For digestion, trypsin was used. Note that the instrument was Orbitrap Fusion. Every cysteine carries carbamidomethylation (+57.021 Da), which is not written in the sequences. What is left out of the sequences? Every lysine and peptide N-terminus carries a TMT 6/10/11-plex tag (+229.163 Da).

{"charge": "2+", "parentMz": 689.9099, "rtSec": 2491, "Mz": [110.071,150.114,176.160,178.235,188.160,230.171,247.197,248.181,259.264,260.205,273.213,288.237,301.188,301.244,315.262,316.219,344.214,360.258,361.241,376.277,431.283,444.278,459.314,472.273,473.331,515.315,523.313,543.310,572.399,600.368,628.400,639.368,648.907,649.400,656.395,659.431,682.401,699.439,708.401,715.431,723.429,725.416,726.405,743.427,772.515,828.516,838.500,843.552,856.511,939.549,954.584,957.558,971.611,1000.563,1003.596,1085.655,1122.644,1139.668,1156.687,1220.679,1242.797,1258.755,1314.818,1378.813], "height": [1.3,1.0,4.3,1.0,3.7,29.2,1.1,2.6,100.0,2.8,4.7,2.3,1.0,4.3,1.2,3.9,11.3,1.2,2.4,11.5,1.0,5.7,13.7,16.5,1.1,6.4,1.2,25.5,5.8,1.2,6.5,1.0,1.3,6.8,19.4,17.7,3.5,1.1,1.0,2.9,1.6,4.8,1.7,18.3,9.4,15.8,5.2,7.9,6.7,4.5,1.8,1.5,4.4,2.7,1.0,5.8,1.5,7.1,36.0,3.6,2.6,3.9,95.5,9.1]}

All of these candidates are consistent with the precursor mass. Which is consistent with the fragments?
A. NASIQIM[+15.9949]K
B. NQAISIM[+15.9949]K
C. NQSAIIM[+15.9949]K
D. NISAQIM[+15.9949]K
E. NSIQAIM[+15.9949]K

Choice B (NQAISIM[+15.9949]K).

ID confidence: firm
What each peak is:
ion	m/z
whole tag	230.171
a1+	316.219
b1+	344.214
y1+	376.277
a2+	444.278
y2-CH4SO+	459.314
b2+	472.273
a3+	515.315
y2+	523.313
b3+	543.310
y3-CH4SO+	572.399
a4+	628.400
b4-NH3+	639.368
b4+	656.395
y4-CH4SO+	659.431
a5+	715.431
y4+	723.429
b5-H2O+	725.416
b5-NH3+	726.405
b5+	743.427
y5-CH4SO+	772.515
a6+	828.516
b6-H2O+	838.500
y6-CH4SO+	843.552
b6+	856.511
b7-CH4SO+	939.549
y7-CH4SO+	971.611
prec+	1378.813